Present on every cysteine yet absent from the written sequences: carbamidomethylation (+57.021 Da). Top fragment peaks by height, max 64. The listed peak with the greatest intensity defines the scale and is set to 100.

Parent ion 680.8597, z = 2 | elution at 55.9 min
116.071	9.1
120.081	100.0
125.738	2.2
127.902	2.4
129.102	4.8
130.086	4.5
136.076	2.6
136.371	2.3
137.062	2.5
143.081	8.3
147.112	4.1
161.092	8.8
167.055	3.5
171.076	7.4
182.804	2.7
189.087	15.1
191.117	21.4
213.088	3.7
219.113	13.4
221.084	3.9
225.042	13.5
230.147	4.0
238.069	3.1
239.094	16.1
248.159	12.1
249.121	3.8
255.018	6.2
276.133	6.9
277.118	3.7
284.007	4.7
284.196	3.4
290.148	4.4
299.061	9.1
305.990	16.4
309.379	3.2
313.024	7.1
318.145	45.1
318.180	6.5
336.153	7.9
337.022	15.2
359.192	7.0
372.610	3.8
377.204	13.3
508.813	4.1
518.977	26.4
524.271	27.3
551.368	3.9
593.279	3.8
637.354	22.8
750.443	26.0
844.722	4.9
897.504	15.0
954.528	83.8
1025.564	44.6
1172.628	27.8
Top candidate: STFAGFLLFETK, probability 99%
Mods: none
Molecular formula: C66H97N13O18
Precursor mass error: -1.9 ppm
Share of listed intensity explained: 74%
Order taken from the database: S1-T2
Assigned peaks: 120.081 is Imm-F, 954.528 is y8, 318.145 is b3-H2O, 1025.564 is y9, 1172.628 is y10, 524.271 is y4, 750.443 is y6, 637.354 is y5, 191.117 is FA-CO internal, 189.087 is b2, 897.504 is y7, 219.113 is FA internal, 377.204 is y3, 248.159 is y2, 161.092 is a2, 336.153 is b3, 171.076 is b2-H2O, 359.192 is y3-H2O, 276.133 is FAG internal, 318.180 is GFL internal, 129.102 is y1-H2O, 130.086 is y1-NH3, 147.112 is y1, 230.147 is y2-H2O, 249.121 is TF internal, 277.118 is FE internal

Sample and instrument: The material is from Homo sapiens. Which fragmentation method? HCD.